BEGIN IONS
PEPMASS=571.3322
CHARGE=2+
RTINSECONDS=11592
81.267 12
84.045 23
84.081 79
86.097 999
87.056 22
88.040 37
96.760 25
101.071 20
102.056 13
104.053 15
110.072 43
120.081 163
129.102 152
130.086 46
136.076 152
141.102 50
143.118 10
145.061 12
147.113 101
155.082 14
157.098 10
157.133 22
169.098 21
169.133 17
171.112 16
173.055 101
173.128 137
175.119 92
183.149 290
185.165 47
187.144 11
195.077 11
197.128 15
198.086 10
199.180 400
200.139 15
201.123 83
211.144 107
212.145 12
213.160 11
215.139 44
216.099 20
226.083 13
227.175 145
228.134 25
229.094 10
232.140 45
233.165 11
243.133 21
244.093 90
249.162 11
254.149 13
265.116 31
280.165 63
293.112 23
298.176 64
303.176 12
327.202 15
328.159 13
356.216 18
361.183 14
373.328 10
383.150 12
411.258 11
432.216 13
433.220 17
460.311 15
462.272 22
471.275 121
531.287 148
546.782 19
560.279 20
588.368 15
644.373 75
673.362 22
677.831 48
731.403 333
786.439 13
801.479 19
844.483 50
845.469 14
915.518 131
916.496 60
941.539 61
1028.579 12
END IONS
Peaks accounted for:
175.12 → y1 +R
232.14 → y2 +G
361.18 → y3 +E
531.29 → y5 +GI
644.37 → y6 +I
731.40 → y7 +S
844.48 → y8 +I
941.54 → y9 +P
471.28 → y9^2
1028.58 → y10 +S
201.12 → b2 +LS
298.18 → b3 +P
411.26 → b4 +I
462.27 → y9-18^2
280.17 → b3-18
173.13 → a2
143.12 → int IG-28
171.11 → int IG
183.15 → int PI-28
211.14 → int PI
215.14 → int IE-28
243.13 → int IE
84.05 → E-18 immonium
86.10 → L/I immonium
102.06 → E immonium
212.15 → int PI+i
What it could be: {"LSPISIGIEGR": "99%"}
Chemical formula: C50H88N14O16
Theoretical neutral mass: 1140.6503 Da
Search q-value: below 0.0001
Order taken from the database: G7-I8

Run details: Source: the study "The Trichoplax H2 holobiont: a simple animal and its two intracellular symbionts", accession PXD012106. Biological source: Trichoplax sp. H2. The proteins had been digested by trypsin. Acquisition details: instrument Q Exactive, fragmentation HCD.